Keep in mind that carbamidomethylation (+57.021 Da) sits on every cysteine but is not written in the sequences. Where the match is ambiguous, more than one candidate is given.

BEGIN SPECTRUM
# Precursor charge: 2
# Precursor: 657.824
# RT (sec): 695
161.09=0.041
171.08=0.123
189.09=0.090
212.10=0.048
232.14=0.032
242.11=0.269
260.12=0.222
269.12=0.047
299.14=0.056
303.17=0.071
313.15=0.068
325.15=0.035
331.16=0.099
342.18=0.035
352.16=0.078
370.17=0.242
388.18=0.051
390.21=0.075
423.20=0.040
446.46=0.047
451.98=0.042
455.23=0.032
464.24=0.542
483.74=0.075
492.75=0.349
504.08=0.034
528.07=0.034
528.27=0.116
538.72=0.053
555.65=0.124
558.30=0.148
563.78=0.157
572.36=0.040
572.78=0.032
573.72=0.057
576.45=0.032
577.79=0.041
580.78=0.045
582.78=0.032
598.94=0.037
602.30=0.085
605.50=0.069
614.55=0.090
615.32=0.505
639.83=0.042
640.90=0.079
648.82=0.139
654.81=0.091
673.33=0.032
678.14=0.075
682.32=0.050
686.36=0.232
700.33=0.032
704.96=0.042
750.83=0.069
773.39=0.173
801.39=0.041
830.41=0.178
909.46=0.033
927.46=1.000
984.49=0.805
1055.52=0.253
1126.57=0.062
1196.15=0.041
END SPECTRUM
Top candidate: TSAAGPGSAGPAGTGR (confident, 99%)
Mods: none
Calculated mass: 1313.6324 Da
Share of listed intensity explained: 80%
From protein: Corepressor complex CRC230 (CRC230, S8EVD3)
Neutral mass: 1313.633 Da
Order not fixed by the main ion series: T1-S2, P11-A12, G13-T14, G15-R16
Fragment ions: {"232.14": "y2", "390.21": "y4", "558.30": "y6", "615.32": "y7", "686.36": "y8", "773.39": "y9", "830.41": "y10", "927.46": "y11", "464.24": "y11^2", "984.49": "y12", "492.75": "y12^2", "1055.52": "y13", "528.27": "y13^2", "1126.57": "y14", "563.78": "y14^2", "189.09": "b2", "260.12": "b3", "331.16": "b4", "388.18": "b5", "700.33": "b9", "909.46": "y11-H2O", "455.23": "y11-H2O^2", "483.74": "y12-H2O^2", "171.08": "b2-H2O", "242.11": "b3-H2O", "313.15": "b4-H2O", "370.17": "b5-H2O", "682.32": "b9-H2O", "161.09": "a2", "303.17": "a4", "648.82": "precursor-H2O^2", "212.10": "int. GPG", "299.14": "int. GPGS"}

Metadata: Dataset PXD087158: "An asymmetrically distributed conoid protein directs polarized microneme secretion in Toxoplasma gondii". The analysed material came from Toxoplasma gondii ME49. Sample conditions: extract: streptavidin enrichment of biotinylated proteins, in-gel tryptic digest. enzyme=trypsin.